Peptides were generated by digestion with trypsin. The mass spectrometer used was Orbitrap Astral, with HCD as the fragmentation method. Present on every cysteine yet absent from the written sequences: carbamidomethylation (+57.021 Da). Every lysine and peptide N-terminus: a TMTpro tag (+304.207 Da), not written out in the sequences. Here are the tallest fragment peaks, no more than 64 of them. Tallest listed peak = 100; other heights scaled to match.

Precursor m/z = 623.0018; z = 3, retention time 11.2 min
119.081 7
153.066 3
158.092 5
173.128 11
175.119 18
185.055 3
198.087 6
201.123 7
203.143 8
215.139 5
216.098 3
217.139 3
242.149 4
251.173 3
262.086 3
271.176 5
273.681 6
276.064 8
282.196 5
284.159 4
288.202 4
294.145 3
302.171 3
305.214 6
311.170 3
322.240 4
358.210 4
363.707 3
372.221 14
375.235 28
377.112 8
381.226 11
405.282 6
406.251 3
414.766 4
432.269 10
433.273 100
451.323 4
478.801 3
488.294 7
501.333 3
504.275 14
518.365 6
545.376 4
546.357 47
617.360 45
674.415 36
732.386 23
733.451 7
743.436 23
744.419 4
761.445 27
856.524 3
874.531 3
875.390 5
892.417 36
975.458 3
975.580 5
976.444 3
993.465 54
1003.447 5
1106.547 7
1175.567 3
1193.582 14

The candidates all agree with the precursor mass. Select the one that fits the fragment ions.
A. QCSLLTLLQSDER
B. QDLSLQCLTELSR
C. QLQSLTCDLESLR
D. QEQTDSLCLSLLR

It is C, QLQSLTCDLESLR.

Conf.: very strong, 99%
Marked peaks: {"b1": 433.273, "y8": 993.465, "b2": 546.357, "y5": 617.360, "b3": 674.415, "y7": 892.417, "y3": 375.235, "b4": 761.445, "y6": 732.386, "b4-H2O": 743.436, "y1": 175.119, "y10": 1193.582, "y4": 504.275, "int SL-CO": 173.128, "int TCD": 377.112, "int CD": 276.064, "int SL": 201.123, "a4": 733.451, "y9": 1106.547, "intact tag": 305.214, "int QS-H2O": 198.087, "a1": 405.282, "a2": 518.365, "int LT": 215.139, "y2-NH3": 271.176, "y1-NH3": 158.092, "y7-NH3": 875.390, "b6": 975.580, "b4-NH3": 744.419, "y3-NH3": 358.210, "int LQ": 242.149, "int SLT-H2O": 284.159, "y2": 288.202, "b5": 874.531, "y8-NH3": 976.444, "int TC": 262.086, "y8-H2O": 975.458, "b5-H2O": 856.524, "int SLT": 302.171, "int QS": 216.098, "y10-H2O": 1175.567}